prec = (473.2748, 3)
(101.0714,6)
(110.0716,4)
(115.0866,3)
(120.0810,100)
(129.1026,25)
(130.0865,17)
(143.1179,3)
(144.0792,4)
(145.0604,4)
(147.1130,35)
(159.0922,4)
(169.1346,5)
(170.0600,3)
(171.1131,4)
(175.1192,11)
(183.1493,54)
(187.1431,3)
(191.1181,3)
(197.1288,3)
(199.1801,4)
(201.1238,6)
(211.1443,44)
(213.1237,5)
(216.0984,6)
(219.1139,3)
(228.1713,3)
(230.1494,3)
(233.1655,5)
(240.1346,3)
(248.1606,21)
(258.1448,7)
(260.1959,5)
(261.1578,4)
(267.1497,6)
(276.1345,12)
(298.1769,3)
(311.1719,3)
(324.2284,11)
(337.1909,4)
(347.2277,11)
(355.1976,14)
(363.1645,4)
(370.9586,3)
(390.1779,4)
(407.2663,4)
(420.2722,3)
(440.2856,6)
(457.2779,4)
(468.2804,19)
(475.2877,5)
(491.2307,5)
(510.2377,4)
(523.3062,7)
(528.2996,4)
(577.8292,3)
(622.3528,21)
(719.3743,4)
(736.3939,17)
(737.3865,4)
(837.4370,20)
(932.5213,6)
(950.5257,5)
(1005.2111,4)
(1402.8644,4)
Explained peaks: imm. Q = 101.0714, imm. F = 120.0810, y1-H2O = 129.1026, y1-NH3 = 130.0865, internal-GI-CO = 143.1179, b2 = 145.0604, y1 = 147.1130, internal-GI = 171.1131, internal-IP-CO = 183.1493, internal-VT = 201.1238, internal-IP = 211.1443, internal-TN = 216.0984, a3 = 230.1494, b3-H2O = 240.1346, y2 = 248.1606, b3 = 258.1448, internal-FQ = 276.1345, internal-IPL = 324.2284, b4-H2O = 337.1909, y3 = 347.2277, b4 = 355.1976, internal-TNF = 363.1645, internal-NFQ = 390.1779, a5 = 440.2856, y4-H2O = 457.2779, b5 = 468.2804, y4 = 475.2877, y9-H2O²⁺ = 523.3062, y5 = 622.3528, y6-NH3 = 719.3743, y6 = 736.3939, y7 = 837.4370, y8-H2O = 932.5213, y8 = 950.5257
Rank 1: SGIPLLTNFQVTK
Confidence: 99%
Molecular formula: C65H108N16O19 | Observed mass: 1416.803 Da

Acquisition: The sample was obtained from Homo sapiens. Experimental condition: method: Q Exactive, LC-MS/MS. How were the ions fragmented? By HCD.